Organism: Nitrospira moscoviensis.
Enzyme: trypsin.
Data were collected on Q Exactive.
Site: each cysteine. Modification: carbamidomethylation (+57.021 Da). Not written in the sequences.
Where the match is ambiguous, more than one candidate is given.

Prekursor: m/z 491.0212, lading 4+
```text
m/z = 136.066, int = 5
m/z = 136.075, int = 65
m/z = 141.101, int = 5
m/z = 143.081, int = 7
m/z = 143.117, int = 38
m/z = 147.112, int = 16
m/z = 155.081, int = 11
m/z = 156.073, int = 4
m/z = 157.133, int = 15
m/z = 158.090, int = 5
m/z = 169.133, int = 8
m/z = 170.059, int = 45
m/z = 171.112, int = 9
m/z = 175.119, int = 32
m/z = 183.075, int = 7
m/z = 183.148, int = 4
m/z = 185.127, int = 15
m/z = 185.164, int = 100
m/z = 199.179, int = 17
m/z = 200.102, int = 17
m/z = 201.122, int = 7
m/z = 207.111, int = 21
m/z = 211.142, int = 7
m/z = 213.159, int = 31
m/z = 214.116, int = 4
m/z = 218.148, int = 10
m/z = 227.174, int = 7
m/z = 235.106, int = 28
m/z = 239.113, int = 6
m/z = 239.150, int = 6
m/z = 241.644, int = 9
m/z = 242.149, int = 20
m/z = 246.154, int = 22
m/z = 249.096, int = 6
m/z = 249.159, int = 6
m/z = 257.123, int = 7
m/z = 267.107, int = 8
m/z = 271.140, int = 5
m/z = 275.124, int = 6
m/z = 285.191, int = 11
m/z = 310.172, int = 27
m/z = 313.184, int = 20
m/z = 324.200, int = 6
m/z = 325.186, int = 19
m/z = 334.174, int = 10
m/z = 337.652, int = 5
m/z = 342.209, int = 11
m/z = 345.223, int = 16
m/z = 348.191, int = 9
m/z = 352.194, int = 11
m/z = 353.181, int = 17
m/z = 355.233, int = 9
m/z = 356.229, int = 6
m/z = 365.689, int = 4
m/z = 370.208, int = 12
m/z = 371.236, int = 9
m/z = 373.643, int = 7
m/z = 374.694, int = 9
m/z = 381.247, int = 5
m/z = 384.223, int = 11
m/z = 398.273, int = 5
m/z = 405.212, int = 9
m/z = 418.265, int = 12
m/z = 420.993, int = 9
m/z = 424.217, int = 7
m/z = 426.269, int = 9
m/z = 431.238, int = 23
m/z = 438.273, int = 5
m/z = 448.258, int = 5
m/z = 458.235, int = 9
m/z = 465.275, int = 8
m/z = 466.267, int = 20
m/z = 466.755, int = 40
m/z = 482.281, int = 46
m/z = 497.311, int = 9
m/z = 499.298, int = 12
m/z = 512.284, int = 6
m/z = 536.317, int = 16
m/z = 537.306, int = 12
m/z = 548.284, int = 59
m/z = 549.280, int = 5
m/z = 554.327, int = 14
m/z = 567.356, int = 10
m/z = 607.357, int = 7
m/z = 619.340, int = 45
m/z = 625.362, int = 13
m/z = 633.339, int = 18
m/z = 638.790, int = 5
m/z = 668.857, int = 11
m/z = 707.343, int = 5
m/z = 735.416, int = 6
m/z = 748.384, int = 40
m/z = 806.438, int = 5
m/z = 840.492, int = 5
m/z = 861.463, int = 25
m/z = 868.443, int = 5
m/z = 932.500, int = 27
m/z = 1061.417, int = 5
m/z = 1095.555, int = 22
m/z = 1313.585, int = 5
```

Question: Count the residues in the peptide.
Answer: It has 19 residues.

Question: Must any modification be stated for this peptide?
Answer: Nope.

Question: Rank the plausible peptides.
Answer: QAGILAAAGIYALEHHVAR, high, 99%

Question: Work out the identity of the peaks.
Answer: {"175.119": "y1 +R", "246.154": "y2 +A", "345.223": "y3 +V", "482.281": "y4 +H", "241.644": "y4++", "619.340": "y5 +H", "310.172": "y5++", "748.384": "y6 +E", "374.694": "y6++", "861.463": "y7 +L", "431.238": "y7++", "932.500": "y8 +A", "466.755": "y8++", "1095.555": "y9 +Y", "548.284": "y9++", "633.339": "y11++ +GI", "668.857": "y12++ +A", "200.102": "b2 +QA", "257.123": "b3 +G", "370.208": "b4 +I", "554.327": "b6 +LA", "625.362": "b7 +A", "158.090": "y1-NH3", "365.689": "y6-H2O++", "458.235": "y8-NH3++", "183.075": "b2-NH3", "239.113": "b3-H2O", "352.194": "b4-H2O", "353.181": "b4-NH3", "465.275": "b5-H2O", "466.267": "b5-NH3", "536.317": "b6-H2O", "537.306": "b6-NH3", "607.357": "b7-H2O", "735.416": "b9-H2O", "342.209": "a4", "143.081": "AA internal", "143.117": "GI-CO internal", "157.133": "LA-CO internal", "171.112": "GI internal", "185.127": "LA internal", "199.179": "IL-CO internal", "207.111": "YA-CO internal", "214.116": "AAA internal", "227.174": "IL internal", "235.106": "YA internal", "242.149": "AGI internal", "249.096": "EH-H2O internal", "267.107": "EH internal", "271.140": "AAAG internal", "275.124": "HH internal", "313.184": "AAGI internal", "334.174": "GIY internal", "348.191": "IYA internal", "355.233": "AGIL internal", "405.212": "AGIY internal", "136.075": "immonium Y"}

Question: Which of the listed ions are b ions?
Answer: b2, b3, b4, b6 and b7.